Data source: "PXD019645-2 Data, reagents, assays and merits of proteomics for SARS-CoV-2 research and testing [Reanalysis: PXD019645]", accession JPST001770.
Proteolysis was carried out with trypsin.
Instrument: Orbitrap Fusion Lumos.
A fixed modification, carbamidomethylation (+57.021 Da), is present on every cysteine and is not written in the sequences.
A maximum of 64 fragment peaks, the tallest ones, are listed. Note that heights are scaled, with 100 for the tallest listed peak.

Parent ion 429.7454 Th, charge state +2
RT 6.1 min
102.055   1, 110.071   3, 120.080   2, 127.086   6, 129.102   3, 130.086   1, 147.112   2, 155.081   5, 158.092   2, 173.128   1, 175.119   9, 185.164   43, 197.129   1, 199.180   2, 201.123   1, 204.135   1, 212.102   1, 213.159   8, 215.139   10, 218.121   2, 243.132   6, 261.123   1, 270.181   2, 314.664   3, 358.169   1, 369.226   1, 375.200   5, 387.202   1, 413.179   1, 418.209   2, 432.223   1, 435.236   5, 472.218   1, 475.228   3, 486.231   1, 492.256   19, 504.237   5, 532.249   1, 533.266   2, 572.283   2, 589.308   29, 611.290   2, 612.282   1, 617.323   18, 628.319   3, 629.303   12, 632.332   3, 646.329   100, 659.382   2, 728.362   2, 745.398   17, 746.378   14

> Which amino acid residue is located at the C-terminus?
Arginine, i.e. R.

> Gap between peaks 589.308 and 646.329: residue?
Gap 57.021: glycine (G), residue mass 57.021.

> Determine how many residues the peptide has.
The peptide is 8 residues long.

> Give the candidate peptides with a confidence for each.
IVGPGPYR
Posterior probability: 0.99

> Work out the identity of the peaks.
m/z 127.09: GP-CO internal
m/z 155.08: GP internal
m/z 158.09: y1-NH3
m/z 175.12: y1
m/z 185.16: a2
m/z 212.10: GPG internal
m/z 213.16: b2
m/z 261.12: PY internal
m/z 270.18: b3
m/z 418.21: y3-NH3
m/z 435.24: y3
m/z 475.23: y4-NH3
m/z 492.26: y4
m/z 572.28: y5-NH3
m/z 589.31: y5
m/z 629.30: y6-NH3
m/z 646.33: y6
m/z 745.40: y7

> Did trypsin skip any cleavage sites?
None.

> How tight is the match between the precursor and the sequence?
+0.4 ppm, based on a calculated m/z of 429.7452.

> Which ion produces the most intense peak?
The annotation at m/z 646.329 is y6, which stands for the last 6 residues (GPGPYR), charge 1+.

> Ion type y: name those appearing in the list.
y1, y3, y4, y5, y6 and y7.